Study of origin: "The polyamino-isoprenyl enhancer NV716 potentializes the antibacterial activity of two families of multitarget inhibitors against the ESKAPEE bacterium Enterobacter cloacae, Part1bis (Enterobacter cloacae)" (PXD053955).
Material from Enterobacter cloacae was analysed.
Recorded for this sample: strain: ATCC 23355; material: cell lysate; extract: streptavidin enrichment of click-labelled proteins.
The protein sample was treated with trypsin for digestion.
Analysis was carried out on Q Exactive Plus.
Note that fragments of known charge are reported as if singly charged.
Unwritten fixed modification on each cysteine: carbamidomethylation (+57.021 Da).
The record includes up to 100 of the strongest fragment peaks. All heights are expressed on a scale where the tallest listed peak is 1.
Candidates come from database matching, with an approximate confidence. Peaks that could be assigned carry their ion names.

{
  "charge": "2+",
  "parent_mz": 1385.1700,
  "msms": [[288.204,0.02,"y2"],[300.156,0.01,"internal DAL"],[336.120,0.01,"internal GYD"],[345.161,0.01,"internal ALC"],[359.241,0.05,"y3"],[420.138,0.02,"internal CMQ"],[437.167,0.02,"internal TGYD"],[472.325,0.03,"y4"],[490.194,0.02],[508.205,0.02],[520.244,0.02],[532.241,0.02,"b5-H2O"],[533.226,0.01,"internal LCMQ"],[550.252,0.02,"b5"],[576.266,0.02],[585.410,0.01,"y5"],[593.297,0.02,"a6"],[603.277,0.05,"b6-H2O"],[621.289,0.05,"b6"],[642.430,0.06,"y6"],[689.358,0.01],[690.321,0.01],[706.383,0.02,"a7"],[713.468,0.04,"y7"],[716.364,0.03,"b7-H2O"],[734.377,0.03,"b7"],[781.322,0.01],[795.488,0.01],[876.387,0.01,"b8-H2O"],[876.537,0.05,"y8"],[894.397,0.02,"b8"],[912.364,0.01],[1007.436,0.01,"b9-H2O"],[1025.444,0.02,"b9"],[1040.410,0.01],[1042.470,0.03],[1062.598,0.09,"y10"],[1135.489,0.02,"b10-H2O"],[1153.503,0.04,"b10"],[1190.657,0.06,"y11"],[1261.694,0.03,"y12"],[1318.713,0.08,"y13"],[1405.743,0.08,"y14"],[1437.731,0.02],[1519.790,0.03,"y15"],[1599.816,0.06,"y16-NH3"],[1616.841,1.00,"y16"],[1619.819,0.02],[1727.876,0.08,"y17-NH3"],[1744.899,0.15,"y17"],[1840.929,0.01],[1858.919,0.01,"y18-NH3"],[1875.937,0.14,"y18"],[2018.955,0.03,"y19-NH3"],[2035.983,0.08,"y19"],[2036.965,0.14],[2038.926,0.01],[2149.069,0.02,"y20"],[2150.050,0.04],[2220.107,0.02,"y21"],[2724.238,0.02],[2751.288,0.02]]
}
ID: LTGYDALCMQPNSGAQGEYAGLLAIR (confidence 0.99)
Formula: C119H189N33O39S2; Monoisotopic mass: 2768.3262 Da; Precursor mass error: -0.3 ppm; Intensity explained: 86%; Bonds covered: 19 of 25; Measured neutral mass: 2768.325 Da; Order not fixed by the main ion series: L1-D5, G17-E18, I25-R26